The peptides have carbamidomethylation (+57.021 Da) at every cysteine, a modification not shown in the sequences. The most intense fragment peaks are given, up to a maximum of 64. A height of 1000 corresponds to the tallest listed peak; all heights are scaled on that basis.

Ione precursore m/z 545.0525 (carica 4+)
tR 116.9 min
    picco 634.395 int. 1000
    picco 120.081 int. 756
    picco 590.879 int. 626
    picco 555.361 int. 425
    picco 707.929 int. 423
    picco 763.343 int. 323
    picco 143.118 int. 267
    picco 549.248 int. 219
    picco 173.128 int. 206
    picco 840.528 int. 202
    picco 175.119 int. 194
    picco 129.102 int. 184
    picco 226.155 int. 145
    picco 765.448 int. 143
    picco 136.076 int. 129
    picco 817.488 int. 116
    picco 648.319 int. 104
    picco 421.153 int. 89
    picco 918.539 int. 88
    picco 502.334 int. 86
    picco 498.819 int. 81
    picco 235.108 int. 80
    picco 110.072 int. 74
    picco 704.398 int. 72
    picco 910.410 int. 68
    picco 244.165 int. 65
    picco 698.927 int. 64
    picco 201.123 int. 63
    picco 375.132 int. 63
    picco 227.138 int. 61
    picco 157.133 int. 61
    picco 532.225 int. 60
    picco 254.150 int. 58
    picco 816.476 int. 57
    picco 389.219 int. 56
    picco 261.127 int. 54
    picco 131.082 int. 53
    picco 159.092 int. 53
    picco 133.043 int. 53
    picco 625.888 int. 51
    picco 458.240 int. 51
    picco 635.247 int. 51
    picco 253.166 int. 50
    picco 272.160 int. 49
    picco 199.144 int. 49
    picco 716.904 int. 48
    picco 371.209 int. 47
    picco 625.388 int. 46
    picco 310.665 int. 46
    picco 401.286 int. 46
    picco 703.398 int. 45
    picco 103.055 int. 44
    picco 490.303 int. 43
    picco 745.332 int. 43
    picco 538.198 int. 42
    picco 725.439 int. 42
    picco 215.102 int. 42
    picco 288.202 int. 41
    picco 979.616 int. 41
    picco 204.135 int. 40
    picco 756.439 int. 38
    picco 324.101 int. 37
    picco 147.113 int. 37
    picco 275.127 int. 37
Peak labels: immonium F at 120.081 | immonium C(cam) at 133.043 | immonium Y at 136.076 | y1 at 175.119 | internal-VD at 215.102 | b2 at 226.155 | internal-FS at 235.108 | internal-SAI-H2O at 254.150 | internal-SAI at 272.160 | b4 2+ at 275.127 | y2 at 288.202 | internal-YC at 324.101 | b3-H2O at 371.209 | internal-CVD at 375.132 | b3 at 389.219 | y3 at 401.286 | internal-PYC at 421.153 | y8-NH3 2+ at 490.303 | y8 2+ at 498.819 | y4 at 502.334 | b4-NH3 at 532.225 | internal-YCVD at 538.198 | b4 at 549.248 | y9 2+ at 555.361 | y10 2+ at 590.879 | y11-H2O 2+ at 625.388 | y11-NH3 2+ at 625.888 | y11 2+ at 634.395 | internal-PYCVD at 635.247 | b5 at 648.319 | y12-H2O 2+ at 698.927 | y12 2+ at 707.929 | b6-H2O at 745.332 | y13-H2O 2+ at 756.439 | b6 at 763.343 | y13 2+ at 765.448 | y7 at 840.528 | b7 at 910.410
Putative peptide: KPYCVDFSAIRPQITLLR - firm, 99%
PTMs: only the fixed ones
Molecular formula: C99H161N27O26S
Mass error: -0.8 ppm
Explained intensity: 75%
Cleavages seen: 14 of 17
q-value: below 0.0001
Protein match: Klotho (Kl, O35082)
Protein positions: 571-588
Species: Mus musculus
Neutral mass: 2176.181 Da

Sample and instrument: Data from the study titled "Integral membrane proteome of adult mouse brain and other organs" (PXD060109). The sample material stems from Mus musculus. The sample: genotype: wild type; material: kidney; extract: integral membrane fraction (carbonate-extracted); time: adult. enzyme=trypsin.